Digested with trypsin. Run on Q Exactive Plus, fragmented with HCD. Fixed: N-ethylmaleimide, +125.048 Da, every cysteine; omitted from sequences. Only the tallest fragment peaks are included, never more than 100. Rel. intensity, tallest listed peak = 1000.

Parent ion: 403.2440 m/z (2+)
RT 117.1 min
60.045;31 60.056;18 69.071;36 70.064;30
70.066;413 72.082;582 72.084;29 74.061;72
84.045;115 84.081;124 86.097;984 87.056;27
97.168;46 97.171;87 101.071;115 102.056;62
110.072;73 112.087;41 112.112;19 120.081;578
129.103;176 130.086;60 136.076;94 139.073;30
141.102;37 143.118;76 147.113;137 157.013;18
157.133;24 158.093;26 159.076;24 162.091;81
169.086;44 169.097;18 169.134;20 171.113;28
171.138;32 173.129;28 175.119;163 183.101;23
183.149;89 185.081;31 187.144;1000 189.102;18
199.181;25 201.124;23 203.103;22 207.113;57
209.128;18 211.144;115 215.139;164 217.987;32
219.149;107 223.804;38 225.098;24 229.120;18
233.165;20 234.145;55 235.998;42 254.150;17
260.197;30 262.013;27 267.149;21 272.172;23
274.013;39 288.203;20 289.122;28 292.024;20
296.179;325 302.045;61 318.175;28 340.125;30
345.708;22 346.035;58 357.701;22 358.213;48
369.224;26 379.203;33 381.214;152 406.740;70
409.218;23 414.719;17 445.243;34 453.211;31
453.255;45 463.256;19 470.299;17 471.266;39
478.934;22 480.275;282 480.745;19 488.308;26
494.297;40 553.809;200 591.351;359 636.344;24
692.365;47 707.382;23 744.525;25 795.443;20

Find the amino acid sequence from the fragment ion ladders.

The precursor ion (m/z 403.2440, charge 2+) has a neutral mass of 804.473 Da.

y ladder, starting at 19.018 for water plus a proton, read from the C-terminus:
y1 147.113: +128.095 = K
y2 234.145: +87.032 = S
y3 381.214: +147.069 = F
y4 494.297: +113.083 = L/I
y5 591.351: +97.054 = P
Mass difference, last y ion to MH+: 214.13 = tentatively L/I + T, order unknown

Combined: [gap 214.13]PLFSK. These steps give only the mass of each gap. Read L as L or I.

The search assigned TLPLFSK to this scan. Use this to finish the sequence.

214.13 = TL (calculated 214.132)
Its calculated mass is 804.475 Da, and the precursor gives 804.473.

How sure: fairly high, 95%
Peak annotations:
  60.045 Imm-S
  70.066 Imm-P
  74.061 a1
  84.081 Imm-K-NH3
  86.097 Imm-L/I
  120.081 Imm-F
  129.103 y1-H2O
  130.086 y1-NH3
  147.113 y1
  183.149 internal LP-CO
  187.144 a2
  211.144 internal LP
  215.139 b2
  234.145 y2
  296.179 y5^2
  358.213 internal PLF
  381.214 y3
  445.243 internal PLFS
  494.297 y4
  591.351 y5